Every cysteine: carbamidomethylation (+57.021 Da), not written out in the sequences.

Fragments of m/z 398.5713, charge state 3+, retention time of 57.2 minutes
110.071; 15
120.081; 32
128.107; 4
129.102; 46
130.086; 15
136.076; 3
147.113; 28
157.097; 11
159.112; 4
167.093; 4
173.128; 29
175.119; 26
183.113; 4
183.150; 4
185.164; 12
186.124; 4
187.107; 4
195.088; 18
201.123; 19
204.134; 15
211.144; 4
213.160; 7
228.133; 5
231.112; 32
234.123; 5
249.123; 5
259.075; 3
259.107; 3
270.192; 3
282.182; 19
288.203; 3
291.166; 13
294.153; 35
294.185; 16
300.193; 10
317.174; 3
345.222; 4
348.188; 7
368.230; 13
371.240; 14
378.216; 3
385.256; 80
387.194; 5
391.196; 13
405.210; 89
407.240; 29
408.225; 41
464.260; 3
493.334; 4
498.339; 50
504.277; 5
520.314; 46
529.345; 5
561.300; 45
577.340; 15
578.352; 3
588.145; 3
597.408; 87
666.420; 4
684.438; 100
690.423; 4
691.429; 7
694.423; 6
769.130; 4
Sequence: GHVLLIGVGGSGK (high)
PTMs: none
Monoisotopic mass: 1192.6928 Da
Mass error: -0.6 ppm
Share of listed intensity explained: 33%
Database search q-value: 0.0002
Precursor neutral mass: 1192.692 Da
Order not fixed by the main ion series: G1-H2
Annotated peaks: {"y1": 147.113, "y2": 204.134, "y3": 291.166, "y4": 348.188, "y5": 405.210, "y6": 504.277, "y7": 561.300, "b2": 195.088, "b3": 294.153, "b4": 407.240, "b7": 690.423, "y1-H2O": 129.102, "y1-NH3": 130.086, "y2-H2O": 186.124, "y2-NH3": 187.107, "y5-H2O": 387.194, "a2": 167.093, "immonium H": 110.071}

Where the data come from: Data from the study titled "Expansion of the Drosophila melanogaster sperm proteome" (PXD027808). Biological source: Drosophila melanogaster. Recorded for this sample: strain: w1118; material: sperm from seminal vesicles; time: 7 days old; medium: cornmeal medium. enzyme=trypsin. Note that the instrument was Q Exactive.